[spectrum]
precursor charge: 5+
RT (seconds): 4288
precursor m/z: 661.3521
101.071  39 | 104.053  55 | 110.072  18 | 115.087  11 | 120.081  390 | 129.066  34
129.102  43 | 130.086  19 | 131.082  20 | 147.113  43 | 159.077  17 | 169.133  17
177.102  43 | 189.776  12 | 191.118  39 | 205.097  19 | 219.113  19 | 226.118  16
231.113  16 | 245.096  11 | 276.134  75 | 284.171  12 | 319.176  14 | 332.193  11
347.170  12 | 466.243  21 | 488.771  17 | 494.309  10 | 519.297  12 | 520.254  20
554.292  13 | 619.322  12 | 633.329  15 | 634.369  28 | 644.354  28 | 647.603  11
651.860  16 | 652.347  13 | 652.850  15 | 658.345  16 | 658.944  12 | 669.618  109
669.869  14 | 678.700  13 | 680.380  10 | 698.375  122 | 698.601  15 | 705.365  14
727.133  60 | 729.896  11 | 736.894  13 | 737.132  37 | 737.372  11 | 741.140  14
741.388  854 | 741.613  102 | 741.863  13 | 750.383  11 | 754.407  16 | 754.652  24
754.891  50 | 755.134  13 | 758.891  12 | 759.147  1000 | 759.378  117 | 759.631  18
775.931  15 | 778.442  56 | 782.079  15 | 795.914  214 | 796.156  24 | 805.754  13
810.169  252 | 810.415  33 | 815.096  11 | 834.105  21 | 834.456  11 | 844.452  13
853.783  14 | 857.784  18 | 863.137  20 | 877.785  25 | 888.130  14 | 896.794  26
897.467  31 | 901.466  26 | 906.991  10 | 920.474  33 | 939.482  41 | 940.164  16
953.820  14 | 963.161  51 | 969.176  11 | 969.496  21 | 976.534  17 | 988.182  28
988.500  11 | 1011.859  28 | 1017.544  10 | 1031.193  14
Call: SAMPVQQARPAQPQEQPFVSSRFLQPIHK
Probability correct: 90%
Alternatives: nothing close
Chemical formula: C147H232N44O41S
Precursor error: +3.0 ppm
Share of listed intensity explained: 16%
Cleavages seen: 8 of 28
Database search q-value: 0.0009
Observed mass: 3301.724 Da
Fragment annotation:
101.071	immonium Q
104.053	immonium M
110.072	immonium H
120.081	immonium F
129.102	y1-H2O+
130.086	y1-NH3+
131.082	a2+
147.113	y1+
159.077	b2+
284.171	y2+
494.309	y4+
519.297	y13+++
633.329	b12++
737.372	b14-NH3++
778.442	y13++
906.991	y15++
969.496	b9+

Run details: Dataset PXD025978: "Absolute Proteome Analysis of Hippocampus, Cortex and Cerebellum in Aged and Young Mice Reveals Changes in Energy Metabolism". Sample: Mus musculus. Protease: trypsin. Fragmentation by HCD; spectra measured on Q Exactive HF.